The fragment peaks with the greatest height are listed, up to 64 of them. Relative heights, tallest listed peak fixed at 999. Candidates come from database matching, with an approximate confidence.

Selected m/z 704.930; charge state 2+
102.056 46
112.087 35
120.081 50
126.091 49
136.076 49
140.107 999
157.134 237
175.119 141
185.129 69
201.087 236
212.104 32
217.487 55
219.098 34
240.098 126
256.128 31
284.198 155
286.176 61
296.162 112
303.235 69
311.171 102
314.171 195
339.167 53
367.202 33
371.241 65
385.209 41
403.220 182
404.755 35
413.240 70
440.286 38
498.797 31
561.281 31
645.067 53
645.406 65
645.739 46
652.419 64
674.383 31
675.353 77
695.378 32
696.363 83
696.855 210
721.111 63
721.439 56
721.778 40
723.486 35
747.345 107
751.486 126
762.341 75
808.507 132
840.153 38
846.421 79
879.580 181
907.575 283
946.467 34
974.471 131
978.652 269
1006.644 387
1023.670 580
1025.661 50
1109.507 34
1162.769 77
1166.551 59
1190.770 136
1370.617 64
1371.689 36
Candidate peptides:
1. TLRPALVGVVK(prop)EA: 90%
Modifications: propionylation on K11; Chemical formula: C64H113N17O18; Monoisotopic mass: 1407.8450 Da; Intensity explained: 37%; Backbone bonds with an ion: 7 of 12; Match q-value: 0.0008; From protein: GrpE protein homolog 1, mitochondrial (GRPEL1, Q9HAV7); Location: 205-217; Stretches of unproven order: T1-R3, P4-L6, E12-A13
Peak labels:
y(2): 219.098
y(3): 403.220
b(3): 371.241
b(6): 652.419
b(7): 751.486
b(8): 808.507
b(8)^2: 404.755
b(9): 907.575
b(10): 1006.644
b(11): 1190.770
y(2)-H2O: 201.087
y(3)-H2O: 385.209
y(12)-H2O^2: 645.406
a(7): 723.486
a(9): 879.580
a(10): 978.652
a(11): 1162.769
internal ALV: 284.198
internal VK(prop)E: 413.240
internal GVVK(prop): 440.286
immonium E: 102.056
immonium R-NH3: 112.087

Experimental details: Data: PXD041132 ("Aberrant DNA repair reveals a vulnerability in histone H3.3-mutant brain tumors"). The biological material was derived from Homo sapiens. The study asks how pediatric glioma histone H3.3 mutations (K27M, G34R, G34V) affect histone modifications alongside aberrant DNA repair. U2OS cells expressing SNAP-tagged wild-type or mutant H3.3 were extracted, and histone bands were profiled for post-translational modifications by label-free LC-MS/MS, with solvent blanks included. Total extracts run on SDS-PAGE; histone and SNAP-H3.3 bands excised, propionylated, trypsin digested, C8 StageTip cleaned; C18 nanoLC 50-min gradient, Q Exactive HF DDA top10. Experimental condition: strain: U2OS; material: cells (histone gel bands from total extract). Cleavage enzyme: trypsin. Which instrument and fragmentation? Q Exactive HF and HCD.